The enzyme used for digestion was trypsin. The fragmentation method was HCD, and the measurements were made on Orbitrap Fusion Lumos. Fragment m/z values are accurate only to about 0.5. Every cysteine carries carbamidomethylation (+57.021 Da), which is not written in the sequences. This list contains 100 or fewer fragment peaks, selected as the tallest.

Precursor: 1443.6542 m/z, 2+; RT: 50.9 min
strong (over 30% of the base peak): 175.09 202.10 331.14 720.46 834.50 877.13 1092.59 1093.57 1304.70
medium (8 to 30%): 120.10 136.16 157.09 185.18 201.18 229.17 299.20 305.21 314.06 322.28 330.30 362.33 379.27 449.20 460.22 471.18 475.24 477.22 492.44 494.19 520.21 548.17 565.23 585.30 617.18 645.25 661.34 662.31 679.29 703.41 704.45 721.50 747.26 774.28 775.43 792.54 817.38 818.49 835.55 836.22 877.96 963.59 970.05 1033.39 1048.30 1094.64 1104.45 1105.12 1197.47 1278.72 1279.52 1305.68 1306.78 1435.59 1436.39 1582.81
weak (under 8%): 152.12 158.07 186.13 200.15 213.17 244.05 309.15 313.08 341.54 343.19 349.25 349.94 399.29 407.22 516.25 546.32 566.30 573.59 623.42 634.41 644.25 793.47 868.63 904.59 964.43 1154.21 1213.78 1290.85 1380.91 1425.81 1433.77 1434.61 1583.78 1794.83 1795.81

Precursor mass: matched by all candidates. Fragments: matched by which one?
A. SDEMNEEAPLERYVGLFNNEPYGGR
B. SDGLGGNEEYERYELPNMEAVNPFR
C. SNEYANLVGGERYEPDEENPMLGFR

Pick C, SNEYANLVGGERYEPDEENPMLGFR. Matched b and y ions: 6 for A, 6 for B and 26 for C.

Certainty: almost certain, 99%
Fragment matches: y(9) = 1092.59, y(1) = 175.09, y(6) = 720.46, b(3) = 331.14, y(7) = 834.50, y(9) M+1 = 1093.57, y(11) = 1304.70, b(2) = 202.10, y(14)++ = 877.13, y(11) M+1 = 1305.68, y(8) = 963.59, y(3) = 379.27, y(22)++ = 1278.72, y(7)-NH3 = 817.38, b(4) = 494.19, y(6)-NH3 = 703.41, b(7) = 792.54, b(6) = 679.29, y(4)-NH3 = 475.24, b(6)-NH3 = 662.31, b(7)-NH3 = 775.43, b(3)-NH3 = 314.06, y(2) = 322.28, y(7)-NH3 M+1 = 818.49, y(6) M+1 = 721.50, y(4) = 492.44, y(7) M+1 = 835.55, b(5) = 565.23, immonium Y = 136.16, immonium F = 120.10, b(2)-NH3 = 185.18, b(4)-NH3 = 477.22, b(5)-NH3 = 548.17, y(16)++ = 970.05, y(3)-NH3 = 362.33, b(6)-H2O = 661.34, b(14) = 1582.81, y(18)++ = 1048.30, y(2)-NH3 = 305.21, y(1)-H2O = 157.09, y(6)-NH3 M+1 = 704.45, b(16) M+1 = 1795.81, a(13) = 1425.81, b(12) = 1290.85, y(8) M+1 = 964.43, b(7) M+1 = 793.47, b(14) M+1 = 1583.78, b(16) = 1794.83, b(5) M+1 = 566.30, y(12) = 1433.77, y(5) = 623.42, b(3)-H2O = 313.08